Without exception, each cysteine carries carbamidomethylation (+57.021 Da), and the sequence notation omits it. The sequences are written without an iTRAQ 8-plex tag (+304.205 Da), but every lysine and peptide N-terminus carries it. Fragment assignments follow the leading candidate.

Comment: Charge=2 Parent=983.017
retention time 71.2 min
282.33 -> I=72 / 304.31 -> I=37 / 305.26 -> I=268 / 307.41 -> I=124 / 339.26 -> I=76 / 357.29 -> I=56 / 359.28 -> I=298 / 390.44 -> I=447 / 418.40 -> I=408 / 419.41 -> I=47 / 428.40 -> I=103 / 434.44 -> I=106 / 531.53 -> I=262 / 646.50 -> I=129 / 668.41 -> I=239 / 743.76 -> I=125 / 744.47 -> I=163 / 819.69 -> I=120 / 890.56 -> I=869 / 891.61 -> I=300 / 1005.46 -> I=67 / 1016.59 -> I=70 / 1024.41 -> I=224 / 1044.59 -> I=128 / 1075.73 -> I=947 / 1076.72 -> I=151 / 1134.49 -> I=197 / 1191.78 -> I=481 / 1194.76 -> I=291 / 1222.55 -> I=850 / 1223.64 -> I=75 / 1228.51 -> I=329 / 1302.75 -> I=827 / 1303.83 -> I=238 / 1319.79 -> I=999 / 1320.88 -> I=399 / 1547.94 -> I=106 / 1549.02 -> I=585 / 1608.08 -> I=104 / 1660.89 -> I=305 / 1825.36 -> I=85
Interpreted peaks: 359.28 (y3+), 743.76 (y7+), 890.56 (y8+), 1005.46 (y9+), 1134.49 (y10+), 1191.78 (y11+), 1547.94 (y14+), 418.40 (b1+), 531.53 (b2+), 1075.73 (b7+), 1222.55 (b8+), 390.44 (a1+), 1194.76 (a8+), 646.50 (b3+ or y6+), 1302.75 (b9-NH3+ or y12-NH3+), 1319.79 (y12+ or b9+), 419.41 (b1+ isotope), 891.61 (y8+ isotope), 1076.72 (b7+ isotope), 1223.64 (b8+ isotope)
Suggested sequence: ILDQGEDFPASELAR (secure, 99%)
PTMs: only the fixed ones; Molecular formula: C79[13C]7H137N22[15N]O29; Share of listed intensity explained: 67%; Bonds covered: 8 of 14; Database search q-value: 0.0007; Protein: Endoplasmic reticulum resident protein 29 (Erp29, P52555)

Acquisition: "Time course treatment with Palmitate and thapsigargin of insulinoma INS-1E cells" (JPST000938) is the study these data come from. Organism: Rattus rattus. Experimental condition: material: INS-1E insulinoma cells; strain: INS-1E. Enzymatic digestion was performed using trypsin. Instrument: LTQ Orbitrap Velos (fragmentation by CID). Fragment m/z values are accurate only to about 0.5.